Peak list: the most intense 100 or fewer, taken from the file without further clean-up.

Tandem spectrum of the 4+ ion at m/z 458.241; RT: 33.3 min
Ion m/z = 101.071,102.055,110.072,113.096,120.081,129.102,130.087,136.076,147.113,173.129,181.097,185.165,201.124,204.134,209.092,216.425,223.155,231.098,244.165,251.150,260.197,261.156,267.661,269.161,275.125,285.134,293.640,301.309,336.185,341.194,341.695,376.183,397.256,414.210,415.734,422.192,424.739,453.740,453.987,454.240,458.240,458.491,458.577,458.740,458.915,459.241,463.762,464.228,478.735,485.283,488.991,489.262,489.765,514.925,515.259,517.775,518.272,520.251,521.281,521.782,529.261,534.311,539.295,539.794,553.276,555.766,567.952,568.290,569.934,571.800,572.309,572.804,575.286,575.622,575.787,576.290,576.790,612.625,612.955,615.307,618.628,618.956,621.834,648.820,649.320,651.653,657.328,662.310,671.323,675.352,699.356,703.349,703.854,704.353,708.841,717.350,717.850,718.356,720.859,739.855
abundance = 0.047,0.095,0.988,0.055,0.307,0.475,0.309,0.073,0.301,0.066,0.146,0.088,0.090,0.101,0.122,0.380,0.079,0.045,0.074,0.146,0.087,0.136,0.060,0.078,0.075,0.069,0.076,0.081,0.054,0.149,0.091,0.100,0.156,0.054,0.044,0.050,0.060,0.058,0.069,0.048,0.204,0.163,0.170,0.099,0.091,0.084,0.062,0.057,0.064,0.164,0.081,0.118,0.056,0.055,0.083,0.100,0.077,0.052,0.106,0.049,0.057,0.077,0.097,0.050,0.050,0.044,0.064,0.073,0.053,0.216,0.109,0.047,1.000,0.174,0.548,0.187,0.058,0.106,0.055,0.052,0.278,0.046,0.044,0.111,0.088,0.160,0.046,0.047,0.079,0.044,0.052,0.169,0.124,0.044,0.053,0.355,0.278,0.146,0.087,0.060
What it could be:
* GRRYTLTEGDFHHLK (confident, 99%)
Modifications: none
Backbone bonds with an ion: 8 of 14
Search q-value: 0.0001
Source protein: Voltage-dependent calcium channel beta subunit-associated regulatory protein (Cbarp, Q66L44)
Location: 146-160
Taxon: Mus musculus
Precursor neutral mass: 1828.935 Da
Residues whose order the peaks leave open: G1-T7
Peaks accounted for: b10^2+ = 575.286, imm H = 110.072, b10^2+ isotope = 575.787, y1-H2O = 129.102, b12^2+ = 717.350, y1-NH3 = 130.087, imm F = 120.081, y1 = 147.113, b12^2+ isotope = 717.850, parent^4+ = 458.240, b10^2+ 2nd isotope = 576.290, parent^4+ isotope = 458.491, y3 = 397.256, y5^2+ = 341.194, int. HL = 251.150, b12^2+ 2nd isotope = 718.356, b8^2+ = 489.262, b11^2+ = 648.820, b9^2+ = 517.775, parent^4+ 2nd isotope = 458.740, imm E = 102.055, y5^2+ isotope = 341.695, b11^2+ isotope = 649.320, y2 = 260.197, int. HL-CO = 223.155, y4 = 534.311, b9^2+ isotope = 518.272, int. HH = 275.125, imm Y = 136.076, int. FH = 285.134, parent-NH3^4+ = 453.987, b7^2+ = 424.739, y4^2+ = 267.661, parent-H2O^4+ = 453.740, b10^2+ 3rd isotope = 576.790, b8^2+ isotope = 489.765, b12-NH3^2+ = 708.841, int. FHH = 422.192, parent-NH3^4+ isotope = 454.240, int. TE = 231.098, b7-H2O^2+ = 415.734

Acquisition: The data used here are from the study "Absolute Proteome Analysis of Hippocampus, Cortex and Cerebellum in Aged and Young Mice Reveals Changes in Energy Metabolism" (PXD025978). Derived from Mus musculus. Sample conditions: strain: C57BL/10J; extract: SDS lysate, MED FASP LysC and trypsin digest. Protease for the digest: trypsin. Which instrument and fragmentation? Q Exactive HF and HCD.